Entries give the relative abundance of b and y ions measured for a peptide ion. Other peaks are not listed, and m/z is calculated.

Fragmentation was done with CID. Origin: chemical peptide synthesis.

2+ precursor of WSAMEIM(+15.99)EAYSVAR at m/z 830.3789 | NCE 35
• 246.156 → 10 [y2]
• 274.119 → 3 [b2]
• 345.156 → 17 [b3]
• 432.257 → 65 [y4]
• 471.721 → 1 [y8^2]
• 476.196 → 7 [b4]
• 528.263 → 4 [y9^2]
• 595.320 → 65 [y5]
• 605.239 → 15 [b5]
• 666.357 → 39 [y6]
• 693.823 → 26 [y12^2]
• 718.323 → 22 [b6]
• 737.339 → 5 [y13^2]
• 795.400 → 44 [y7]
• 865.358 → 9 [b7]
• 942.435 → 100 [y8]
• 994.401 → 11 [b8]
• 1055.519 → 77 [y9]
• 1065.438 → 22 [b9]
• 1184.562 → 63 [y10]
• 1228.501 → 30 [b10]
• 1315.533 → 33 [b11]
• 1386.639 → 20 [y12]
• 1414.602 → 9 [b12]
• 1473.671 → 6 [y13]
• 1485.639 → 6 [b13]

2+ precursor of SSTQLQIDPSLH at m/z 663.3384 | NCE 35
• 269.161 → 2 [y2]
• 356.193 → 3 [y3]
• 404.178 → 5 [b4]
• 405.211 → 1 [y7^2]
• 453.246 → 94 [y4]
• 461.753 → 1 [y8^2]
• 517.262 → 34 [b5]
• 525.783 → 9 [y9^2]
• 568.273 → 100 [y5]
• 576.306 → 20 [y10^2]
• 619.822 → 4 [y11^2]
• 645.320 → 82 [b6]
• 681.357 → 58 [y6]
• 758.404 → 55 [b7]
• 809.415 → 60 [y7]
• 873.431 → 51 [b8]
• 922.499 → 36 [y8]
• 970.484 → 2 [b9]
• 1050.558 → 6 [y9]
• 1151.605 → 1 [y10]
• 1170.600 → 4 [b11]

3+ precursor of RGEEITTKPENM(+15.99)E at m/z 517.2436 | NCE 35
• 148.060 → 2 [y1]
• 293.153 → 2 [b5^2]
• 295.096 → 7 [y2]
• 343.677 → 19 [b6^2]
• 394.201 → 1 [b7^2]
• 409.139 → 4 [y3]
• 432.692 → 7 [y7^2]
• 458.248 → 24 [b8^2]
• 472.215 → 12 [b4]
• 483.216 → 17 [y8^2]
• 571.296 → 12 [b10^2]
• 585.299 → 26 [b5]
• 628.318 → 30 [b11^2]
• 635.234 → 24 [y5]
• 668.800 → 2 [y11^2]
• 686.347 → 9 [b6]
• 697.311 → 2 [y12^2]
• 701.835 → 100 [b12^2]
• 763.329 → 7 [y6]
• 787.394 → 16 [b7]
• 864.377 → 9 [y7]
• 965.424 → 3 [y8]

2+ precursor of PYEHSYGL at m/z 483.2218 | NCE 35
• 189.123 → 25 [y2]
• 261.123 → 15 [b2]
• 288.642 → 3 [y5^2]
• 307.632 → 9 [b5^2]
• 352.187 → 38 [y3]
• 353.164 → 9 [y6^2]
• 389.164 → 32 [b6^2]
• 390.166 → 12 [b3]
• 417.674 → 100 [b7^2]
• 434.695 → 6 [y7^2]
• 439.219 → 30 [y4]
• 527.225 → 29 [b4]
• 576.278 → 12 [y5]
• 614.257 → 35 [b5]
• 705.320 → 27 [y6]
• 777.320 → 38 [b6]
• 834.342 → 34 [b7]
• 868.384 → 22 [y7]

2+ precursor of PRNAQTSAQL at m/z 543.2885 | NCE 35
• 254.161 → 5 [b2]
• 260.160 → 14 [y2]
• 284.154 → 1 [b5^2]
• 331.198 → 5 [y3]
• 334.677 → 1 [b6^2]
• 368.204 → 3 [b3]
• 378.193 → 5 [b7^2]
• 413.712 → 15 [b8^2]
• 418.230 → 5 [y4]
• 439.241 → 10 [b4]
• 477.741 → 100 [b9^2]
• 519.277 → 13 [y5]
• 567.300 → 40 [b5]
• 647.336 → 2 [y6]
• 668.347 → 27 [b6]
• 755.379 → 16 [b7]
• 826.417 → 57 [b8]
• 832.416 → 2 [y8]
• 954.475 → 5 [b9]

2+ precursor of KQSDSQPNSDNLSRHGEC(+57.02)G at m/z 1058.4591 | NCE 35
• 422.134 → 1 [y4]
• 459.220 → 21 [b4]
• 546.252 → 4 [b5]
• 559.193 → 11 [y5]
• 657.800 → 14 [b12^2]
• 674.310 → 23 [b6]
• 715.294 → 9 [y6]
• 721.807 → 11 [y13^2]
• 779.366 → 2 [b14^2]
• 785.837 → 1 [y14^2]
• 802.326 → 21 [y7]
• 829.353 → 14 [y15^2]
• 847.896 → 25 [b15^2]
• 876.406 → 8 [b16^2]
• 885.406 → 6 [b8]
• 886.866 → 3 [y16^2]
• 915.410 → 9 [y8]
• 930.382 → 26 [y17^2]
• 940.928 → 21 [b17^2]
• 972.438 → 7 [b9]
• 994.412 → 15 [y18^2]
• 1020.943 → 4 [b18^2]
• 1029.453 → 70 [y9]
• 1087.465 → 47 [b10]
• 1144.480 → 14 [y10]
• 1231.512 → 9 [y11]
• 1314.592 → 5 [b12]
• 1345.555 → 1 [y12]
• 1401.624 → 2 [b13]
• 1442.608 → 100 [y13]
• 1557.725 → 23 [b14]
• 1570.666 → 3 [y14]
• 1657.698 → 47 [y15]
• 1694.784 → 3 [b15]
• 1772.725 → 3 [y16]
• 1859.757 → 6 [y17]

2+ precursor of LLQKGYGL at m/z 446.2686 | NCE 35
• 132.102 → 4 [y1]
• 189.123 → 6 [y2]
• 227.175 → 37 [b2]
• 333.184 → 8 [y6^2]
• 355.234 → 8 [b3]
• 380.721 → 6 [b7^2]
• 389.727 → 4 [y7^2]
• 409.208 → 4 [y4]
• 483.329 → 2 [b4]
• 537.303 → 13 [y5]
• 665.362 → 100 [y6]
• 703.414 → 10 [b6]
• 760.435 → 8 [b7]
• 778.446 → 6 [y7]

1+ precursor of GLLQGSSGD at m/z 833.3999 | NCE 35
• 278.098 → 2 [y3]
• 284.197 → 13 [b3]
• 365.130 → 4 [y4]
• 412.255 → 23 [b4]
• 422.152 → 16 [y5]
• 469.277 → 22 [b5]
• 550.210 → 98 [y6]
• 556.309 → 40 [b6]
• 643.341 → 65 [b7]
• 663.294 → 100 [y7]
• 700.362 → 44 [b8]
• 776.378 → 1 [y8]